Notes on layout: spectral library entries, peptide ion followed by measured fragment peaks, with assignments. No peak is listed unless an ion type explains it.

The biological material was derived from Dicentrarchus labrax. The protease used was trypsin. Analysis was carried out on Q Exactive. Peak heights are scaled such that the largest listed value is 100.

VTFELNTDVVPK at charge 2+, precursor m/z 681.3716
102.055 8 immonium E
120.081 100 immonium F
129.102 28 y1-H2O+
130.086 11 y1-NH3+
147.113 25 y1+
173.129 63 a2+
183.113 13 b2-H2O+
201.123 41 b2+
226.155 9 y2-H2O+
244.166 74 y2+
330.181 25 b3-H2O+
343.233 17 y3+
378.166 13 TFE internal
390.200 10 FEL internal
430.193 12 NTDV internal
658.377 10 y6+
772.420 26 y7+
885.505 27 y8+
1014.546 17 y9+
1161.609 10 y10+
Chance of being right: 99%